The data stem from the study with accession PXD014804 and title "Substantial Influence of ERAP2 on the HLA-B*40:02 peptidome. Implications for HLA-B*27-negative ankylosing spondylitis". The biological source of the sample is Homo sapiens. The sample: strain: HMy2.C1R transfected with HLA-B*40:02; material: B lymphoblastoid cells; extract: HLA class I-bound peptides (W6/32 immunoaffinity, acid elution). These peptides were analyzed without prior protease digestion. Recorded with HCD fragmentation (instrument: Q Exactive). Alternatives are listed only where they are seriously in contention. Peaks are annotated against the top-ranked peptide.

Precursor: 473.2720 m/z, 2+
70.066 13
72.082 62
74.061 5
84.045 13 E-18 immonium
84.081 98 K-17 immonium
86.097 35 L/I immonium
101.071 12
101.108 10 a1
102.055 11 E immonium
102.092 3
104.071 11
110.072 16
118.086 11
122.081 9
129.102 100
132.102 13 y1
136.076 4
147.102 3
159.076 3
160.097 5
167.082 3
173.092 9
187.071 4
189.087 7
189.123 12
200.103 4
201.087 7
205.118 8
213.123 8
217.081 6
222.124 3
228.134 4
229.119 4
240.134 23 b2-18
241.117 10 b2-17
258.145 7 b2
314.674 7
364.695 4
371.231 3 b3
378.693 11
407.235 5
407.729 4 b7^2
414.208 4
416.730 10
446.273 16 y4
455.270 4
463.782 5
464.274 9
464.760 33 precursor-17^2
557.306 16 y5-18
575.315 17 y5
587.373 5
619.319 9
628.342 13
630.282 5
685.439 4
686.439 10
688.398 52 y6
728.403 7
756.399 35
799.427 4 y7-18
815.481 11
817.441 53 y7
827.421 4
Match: KELESRAL, 0.99
Modifications: none
Molecular formula: C40H72N12O14
Monoisotopic mass: 944.5291 Da
Precursor error: +0.4 ppm
Backbone bonds with an ion: 5 of 7
Precursor neutral mass: 944.529 Da